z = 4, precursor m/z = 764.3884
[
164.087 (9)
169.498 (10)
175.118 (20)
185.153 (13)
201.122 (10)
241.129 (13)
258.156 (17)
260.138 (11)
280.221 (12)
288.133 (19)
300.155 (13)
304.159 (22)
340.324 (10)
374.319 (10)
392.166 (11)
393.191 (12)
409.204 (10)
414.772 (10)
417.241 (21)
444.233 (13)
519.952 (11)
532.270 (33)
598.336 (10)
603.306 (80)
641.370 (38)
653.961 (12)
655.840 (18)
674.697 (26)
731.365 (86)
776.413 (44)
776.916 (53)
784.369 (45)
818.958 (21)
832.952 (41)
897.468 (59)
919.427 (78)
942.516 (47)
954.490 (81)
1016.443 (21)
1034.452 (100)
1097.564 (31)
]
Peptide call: TRWPNEIGKLDALGLENLDGMQADIER
Certainty: 99%
Calculated monoisotopic mass: 3053.5240 Da; Share of listed intensity explained: 61%; Observed mass: 3053.524 Da; Order taken from the database: T1-R2, P4-E6, I7-L10, A12-G14, E16-L18, G20-M21
Fragment annotation:
175.118 y1
241.129 b2-NH3
258.156 b2
300.155 internal EIG
304.159 y2
417.241 y3
444.233 b3
532.270 y4
598.336 b10++
603.306 y5
655.840 b11++
731.365 y6
776.413 b14++
776.916 b14++ isotope
784.369 b6
832.952 b15++
919.427 y8
1016.443 y9-H2O
1034.452 y9

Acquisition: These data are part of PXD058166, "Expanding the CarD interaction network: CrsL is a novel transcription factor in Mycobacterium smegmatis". Taxonomy: Mycolicibacterium smegmatis. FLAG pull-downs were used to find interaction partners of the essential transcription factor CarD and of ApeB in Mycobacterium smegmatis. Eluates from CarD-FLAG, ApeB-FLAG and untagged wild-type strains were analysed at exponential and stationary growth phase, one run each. Recorded for this sample: material: cells; genotype: ApeB-FLAG; treatment: anhydrotetracycline induction; dose: 10 ng/mL anhydrotetracycline; time: stationary phase (24 h); medium: Middlebrook 7H9 with 0.2% glycerol and 0.05% Tween 80; extract: anti-FLAG immunoprecipitation eluate. Protease: trypsin. Spectra were recorded on Orbitrap Fusion Lumos using HCD fragmentation.